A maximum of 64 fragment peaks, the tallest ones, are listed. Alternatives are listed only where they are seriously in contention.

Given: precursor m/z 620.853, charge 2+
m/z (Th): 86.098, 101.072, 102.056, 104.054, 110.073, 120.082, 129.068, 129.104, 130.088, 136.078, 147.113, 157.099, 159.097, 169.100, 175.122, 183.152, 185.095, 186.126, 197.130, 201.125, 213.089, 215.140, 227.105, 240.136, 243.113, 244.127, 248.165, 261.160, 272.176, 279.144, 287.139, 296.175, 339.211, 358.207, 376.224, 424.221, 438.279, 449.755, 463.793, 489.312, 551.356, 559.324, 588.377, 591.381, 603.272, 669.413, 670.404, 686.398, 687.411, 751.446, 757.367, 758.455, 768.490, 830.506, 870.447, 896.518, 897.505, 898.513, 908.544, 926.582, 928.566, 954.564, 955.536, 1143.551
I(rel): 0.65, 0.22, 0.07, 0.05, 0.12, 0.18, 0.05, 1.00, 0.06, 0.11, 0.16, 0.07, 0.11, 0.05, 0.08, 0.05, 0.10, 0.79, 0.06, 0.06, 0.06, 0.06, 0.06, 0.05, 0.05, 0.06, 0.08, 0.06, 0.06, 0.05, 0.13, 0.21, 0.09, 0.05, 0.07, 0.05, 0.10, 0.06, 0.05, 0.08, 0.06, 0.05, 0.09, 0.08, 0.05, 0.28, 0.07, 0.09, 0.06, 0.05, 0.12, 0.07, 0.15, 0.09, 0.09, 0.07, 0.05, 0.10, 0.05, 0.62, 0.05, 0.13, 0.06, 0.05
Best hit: TGQWVGVQLPR
Confidence in the match: fair, 75%
Lower-ranked matches: anything else (speculative, 25%)
Observed mass: 1239.691 Da
What each peak is:
- 86.098: L/I immonium
- 101.072: Q immonium
- 175.122: y_1
- 272.176: y_2
- 287.139: b_3
- 669.413: y_6
- 768.490: y_7
- 954.564: y_8

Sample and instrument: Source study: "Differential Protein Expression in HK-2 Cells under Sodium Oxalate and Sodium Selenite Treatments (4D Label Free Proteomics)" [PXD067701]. In terms of species, the sample is from Homo sapiens. Recorded for this sample: strain: HK-2; material: cells; treatment: sodium oxalate. The enzyme used for digestion was trypsin. MS instrument: Q Exactive | fragmentation: HCD.